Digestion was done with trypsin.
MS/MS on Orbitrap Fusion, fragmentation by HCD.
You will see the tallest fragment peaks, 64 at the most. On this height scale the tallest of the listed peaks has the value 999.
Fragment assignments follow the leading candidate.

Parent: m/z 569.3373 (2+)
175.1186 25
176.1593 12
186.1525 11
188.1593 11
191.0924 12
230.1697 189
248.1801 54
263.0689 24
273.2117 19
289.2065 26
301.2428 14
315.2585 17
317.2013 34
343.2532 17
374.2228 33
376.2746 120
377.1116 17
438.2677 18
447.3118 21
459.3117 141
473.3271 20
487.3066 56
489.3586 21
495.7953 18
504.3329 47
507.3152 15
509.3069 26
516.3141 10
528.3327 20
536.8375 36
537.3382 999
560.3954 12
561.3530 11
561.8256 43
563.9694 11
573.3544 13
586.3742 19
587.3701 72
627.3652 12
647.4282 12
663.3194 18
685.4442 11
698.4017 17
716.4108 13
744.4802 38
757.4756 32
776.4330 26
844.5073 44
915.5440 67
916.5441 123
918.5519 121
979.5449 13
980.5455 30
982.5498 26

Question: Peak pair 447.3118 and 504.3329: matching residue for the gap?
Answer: A gap of 57.0211 fits glycine (G), residue mass 57.0215.

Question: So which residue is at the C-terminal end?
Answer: That is lysine (K).

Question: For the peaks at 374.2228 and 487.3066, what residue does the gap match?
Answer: Gap 113.0838: leucine or isoleucine (L/I), residue mass 113.0841.

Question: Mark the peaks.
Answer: cleaved tag = 230.1697, a1 = 289.2065, b1 = 317.2013, b2 = 374.2228, y1 = 376.2746, y2 = 447.3118, a3 = 459.3117, b3 = 487.3066, y3 = 504.3329, prec-CH4SO 2+ = 537.3382, y4-CH4SO = 587.3701, b5-CH4SO = 627.3652, b6-CH4SO = 698.4017, y6-CH4SO = 757.4756

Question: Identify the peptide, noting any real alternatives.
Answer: [TMT6plex]-SGIM[Oxidation]GAK[TMT6plex]
P(correct): 99%
Also possible: none found

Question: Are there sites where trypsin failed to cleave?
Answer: Missed sites: 0.

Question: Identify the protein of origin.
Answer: Glycogen debranching enzyme (CG9485-RB, C7LAB1), residues 820 to 826 (not unique: other genes encoding it, 3).

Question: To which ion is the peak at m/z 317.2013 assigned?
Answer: The ion observed at m/z 317.2013 is b1. It represents the first residue (S), charge 1+.